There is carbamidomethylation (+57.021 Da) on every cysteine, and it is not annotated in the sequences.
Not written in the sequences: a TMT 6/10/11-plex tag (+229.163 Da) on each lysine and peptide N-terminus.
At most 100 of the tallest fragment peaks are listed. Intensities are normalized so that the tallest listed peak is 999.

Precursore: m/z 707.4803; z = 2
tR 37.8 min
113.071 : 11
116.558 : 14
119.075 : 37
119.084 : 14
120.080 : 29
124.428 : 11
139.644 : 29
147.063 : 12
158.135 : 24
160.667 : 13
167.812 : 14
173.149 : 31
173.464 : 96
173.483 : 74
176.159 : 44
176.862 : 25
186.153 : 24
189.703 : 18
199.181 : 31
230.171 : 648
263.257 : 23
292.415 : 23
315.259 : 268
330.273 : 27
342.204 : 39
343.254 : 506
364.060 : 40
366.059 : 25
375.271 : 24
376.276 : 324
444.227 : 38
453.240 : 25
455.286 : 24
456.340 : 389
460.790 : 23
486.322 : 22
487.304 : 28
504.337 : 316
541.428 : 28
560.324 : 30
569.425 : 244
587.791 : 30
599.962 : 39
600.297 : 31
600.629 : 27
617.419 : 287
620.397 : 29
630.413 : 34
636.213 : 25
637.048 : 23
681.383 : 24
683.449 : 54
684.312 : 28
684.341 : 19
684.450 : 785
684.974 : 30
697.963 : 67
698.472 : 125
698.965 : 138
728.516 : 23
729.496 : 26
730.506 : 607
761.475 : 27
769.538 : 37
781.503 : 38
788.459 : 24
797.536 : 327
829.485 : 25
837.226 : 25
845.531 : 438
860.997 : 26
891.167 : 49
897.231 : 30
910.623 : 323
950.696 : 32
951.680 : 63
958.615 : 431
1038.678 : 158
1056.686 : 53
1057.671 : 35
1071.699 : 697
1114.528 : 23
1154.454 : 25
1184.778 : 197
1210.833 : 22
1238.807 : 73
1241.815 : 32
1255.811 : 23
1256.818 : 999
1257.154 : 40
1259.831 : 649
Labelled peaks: 230.171 [cleaved tag] | 315.259 [a_1] | 342.204 [internal LLD] | 343.254 [b_1] | 376.276 [y_1] | 455.286 [internal LLDL] | 456.340 [b_2] | 486.322 [y_2-18] | 487.304 [y_2-17] | 504.337 [y_2] | 541.428 [a_3] | 569.425 [b_3] | 617.419 [y_3] | 684.450 [b_4] | 698.472 [prec-18(2+)] | 698.965 [prec-17(2+)] | 730.506 [y_4] | 769.538 [a_5] | 797.536 [b_5] | 845.531 [y_5] | 910.623 [b_6] | 958.615 [y_6] | 1038.678 [b_7] | 1071.699 [y_7]
Rank 1: ILLDLLQK (confident)
Molecular formula: C61[13C]8H122N12[15N]2O16
From protein: Uncharacterized protein (CHLRE_02g085950v5, A0A2K3E0W8)
Location: 113-120
Species: Chlamydomonas reinhardtii
Observed mass: 1412.946 Da

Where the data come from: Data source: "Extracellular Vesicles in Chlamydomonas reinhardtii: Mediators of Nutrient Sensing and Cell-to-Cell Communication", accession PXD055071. The sample was prepared from Chlamydomonas reinhardtii. The peptides come from proteins digested with trypsin. Fragmentation: HCD; instrument: Orbitrap Fusion.